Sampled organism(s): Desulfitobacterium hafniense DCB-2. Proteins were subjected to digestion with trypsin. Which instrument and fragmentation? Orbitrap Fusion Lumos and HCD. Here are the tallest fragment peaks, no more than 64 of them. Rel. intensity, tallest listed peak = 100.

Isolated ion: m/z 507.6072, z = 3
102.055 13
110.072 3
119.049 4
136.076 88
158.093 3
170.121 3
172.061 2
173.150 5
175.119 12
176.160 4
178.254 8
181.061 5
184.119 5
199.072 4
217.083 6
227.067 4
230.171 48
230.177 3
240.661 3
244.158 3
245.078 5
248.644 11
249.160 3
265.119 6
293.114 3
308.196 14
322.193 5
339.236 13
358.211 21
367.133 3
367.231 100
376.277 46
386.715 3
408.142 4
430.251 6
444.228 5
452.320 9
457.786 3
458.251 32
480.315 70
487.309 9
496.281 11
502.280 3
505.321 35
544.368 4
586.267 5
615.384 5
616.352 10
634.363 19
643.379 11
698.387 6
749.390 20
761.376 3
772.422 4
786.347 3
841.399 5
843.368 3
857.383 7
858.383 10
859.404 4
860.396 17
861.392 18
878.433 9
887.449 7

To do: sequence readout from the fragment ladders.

The precursor m/z of 507.6072 at charge 3+ translates to a neutral mass of 1519.800 Da.

y series from the C-terminal end, starting value H2O + H+ (19.018):
y1 376.277: +357.259 = K(+229.16)
y2 505.321: +129.044 = E
y3 634.363: +129.042 = E
y4 749.390: +115.027 = D
y5 878.433: +129.043 = E
Last y ion to whole peptide (MH+): 642.37 = an unassigned stretch

From the N-terminus, the b series, with one proton (1.007) as its origin:
b1 367.231: +366.224 = H with the terminal +229.16
b2 480.315: +113.084 = L/I
b3 643.379: +163.064 = Y
b4 772.422: +129.043 = E
b5 887.449: +115.027 = D
From the last b ion up to MH+ less water: 615.35 = an unassigned stretch

The spectrum is assigned to [+229.1629]-HLYEDEEK[+229.1629], calculated mass 1519.792 Da. The mass differences alone cannot distinguish L from I.

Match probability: 99%
What each peak is:
mz,ion
376.277,y1+
505.321,y2+
634.363,y3+
749.390,y4+
878.433,y5+
367.231,b1+
184.119,b1++
480.315,b2+
240.661,b2++
643.379,b3+
322.193,b3++
772.422,b4+
386.715,b4++
887.449,b5+
444.228,b5++
487.309,y2-H2O+
244.158,y2-H2O++
616.352,y3-H2O+
339.236,a1+
452.320,a2+
615.384,a3+
217.083,int ED-CO
227.067,int ED-H2O
245.078,int ED
265.119,int YE-CO
293.114,int YE
408.142,int YED
102.055,immonium E
110.072,immonium H
136.076,immonium Y
230.171,tag ion